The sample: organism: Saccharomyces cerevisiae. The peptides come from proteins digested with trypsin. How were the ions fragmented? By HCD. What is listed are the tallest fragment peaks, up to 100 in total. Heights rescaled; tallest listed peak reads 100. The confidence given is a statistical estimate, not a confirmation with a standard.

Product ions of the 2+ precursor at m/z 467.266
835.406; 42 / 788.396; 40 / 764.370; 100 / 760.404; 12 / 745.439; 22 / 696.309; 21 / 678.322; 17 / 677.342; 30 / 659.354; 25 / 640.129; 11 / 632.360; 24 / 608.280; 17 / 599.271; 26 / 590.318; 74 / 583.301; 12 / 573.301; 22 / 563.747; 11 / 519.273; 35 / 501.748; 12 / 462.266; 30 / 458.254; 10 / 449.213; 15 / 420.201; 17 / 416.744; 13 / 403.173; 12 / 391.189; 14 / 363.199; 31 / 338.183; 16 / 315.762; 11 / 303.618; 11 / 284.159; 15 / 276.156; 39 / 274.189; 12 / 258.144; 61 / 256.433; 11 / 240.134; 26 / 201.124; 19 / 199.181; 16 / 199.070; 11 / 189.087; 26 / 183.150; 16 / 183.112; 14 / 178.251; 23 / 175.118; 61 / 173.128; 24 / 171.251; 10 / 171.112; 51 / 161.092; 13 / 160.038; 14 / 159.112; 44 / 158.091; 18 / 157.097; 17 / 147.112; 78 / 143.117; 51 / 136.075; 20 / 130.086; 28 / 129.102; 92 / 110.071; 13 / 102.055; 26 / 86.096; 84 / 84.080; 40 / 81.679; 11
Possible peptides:
1. TSLLKDEK - very strong, 99%
Modifications: none
Monoisotopic mass: 932.5179 Da
Explained intensity: 36%
Cleavages seen: 7 of 7
Fragment assignments: imm. K-NH3 at 84.080; imm. L/I at 86.096; imm. E at 102.055; y(1)-H2O at 129.102; y(1)-NH3 at 130.086; y(1) at 147.112; a(2) at 161.092; b(2) at 189.087; y(2)-H2O at 258.144; y(2) at 276.156; b(3)-H2O at 284.159; y(3) at 391.189; y(7) 2+ at 416.744; precursor-H2O 2+ at 458.254; y(4) at 519.273; y(5) at 632.360; y(6) at 745.439